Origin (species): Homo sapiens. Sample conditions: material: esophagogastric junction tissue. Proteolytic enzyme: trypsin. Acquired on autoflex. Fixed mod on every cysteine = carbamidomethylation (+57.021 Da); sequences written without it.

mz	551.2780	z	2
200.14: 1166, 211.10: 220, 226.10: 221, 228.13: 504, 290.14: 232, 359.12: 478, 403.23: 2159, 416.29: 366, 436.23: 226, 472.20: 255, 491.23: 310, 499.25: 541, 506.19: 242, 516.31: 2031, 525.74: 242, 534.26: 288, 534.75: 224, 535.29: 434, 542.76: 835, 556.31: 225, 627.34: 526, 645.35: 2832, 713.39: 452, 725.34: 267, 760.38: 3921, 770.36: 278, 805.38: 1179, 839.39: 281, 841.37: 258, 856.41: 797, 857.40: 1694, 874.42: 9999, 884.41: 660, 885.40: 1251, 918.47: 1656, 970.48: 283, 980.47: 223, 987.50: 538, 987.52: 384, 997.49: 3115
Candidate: NLNDEILDR, probability 99%
Mods: none; Chemical formula: C45H76N14O18; Matched intensity: 68%; Cleavages seen: 7 of 8; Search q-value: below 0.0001; Organism: Homo sapiens; Neutral mass: 1100.541 Da
Assigned peaks: y(2) 290.14; y(3) 403.23; y(4) 516.31; y(5) 645.35; y(6) 760.38; y(7) 874.42; y(8) 987.50; b(2) 228.13; y(5)-H2O 627.34; y(7)-H2O 856.41; y(7)-NH3 857.40; y(8)-NH3 970.48; b(2)-NH3 211.10; a(2) 200.14; parent-NH3++ 542.76; internal NDE 359.12; internal LNDE 472.20